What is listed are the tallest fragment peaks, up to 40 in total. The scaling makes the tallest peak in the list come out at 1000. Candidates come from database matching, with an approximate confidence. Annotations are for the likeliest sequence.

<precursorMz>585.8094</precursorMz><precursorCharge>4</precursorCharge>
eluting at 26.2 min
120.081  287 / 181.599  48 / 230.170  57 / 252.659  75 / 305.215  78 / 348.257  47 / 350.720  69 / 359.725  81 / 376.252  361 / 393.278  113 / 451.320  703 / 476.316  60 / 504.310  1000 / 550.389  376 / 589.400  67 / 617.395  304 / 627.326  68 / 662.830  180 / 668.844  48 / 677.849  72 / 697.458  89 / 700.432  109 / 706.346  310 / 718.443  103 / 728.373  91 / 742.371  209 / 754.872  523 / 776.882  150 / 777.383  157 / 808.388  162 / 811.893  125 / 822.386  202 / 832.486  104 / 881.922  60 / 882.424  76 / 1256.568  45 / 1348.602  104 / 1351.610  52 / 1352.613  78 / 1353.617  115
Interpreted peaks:
mz,ion
120.081,imm. F
305.215,intact tag
348.257,a(1)
376.252,b(1)
451.320,y(1)
476.316,a(2)
504.310,b(2)
550.389,y(2)
589.400,a(3)
617.395,b(3)
662.830,y(9)^2+
697.458,y(3)
700.432,b(4)-18
706.346,y(10)^2+
718.443,b(4)
754.872,y(11)^2+
811.893,y(12)^2+
832.486,b(5)
Call: [TMTpro]-AQITNPSGASTEC[Carbamidomethyl]FVK[TMTpro] with a sodium ion in place of a proton (+21.982 Da); the site is not settled
Reliability: 90%

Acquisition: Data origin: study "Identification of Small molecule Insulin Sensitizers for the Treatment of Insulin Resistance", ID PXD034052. The material is from Mus musculus. The sample: multiplex: pooled TMTpro-16plex channels of mixed experimental conditions. The protein sample was treated with trypsin for digestion. Peptides were fragmented with HCD and the spectra were recorded on Orbitrap Eclipse.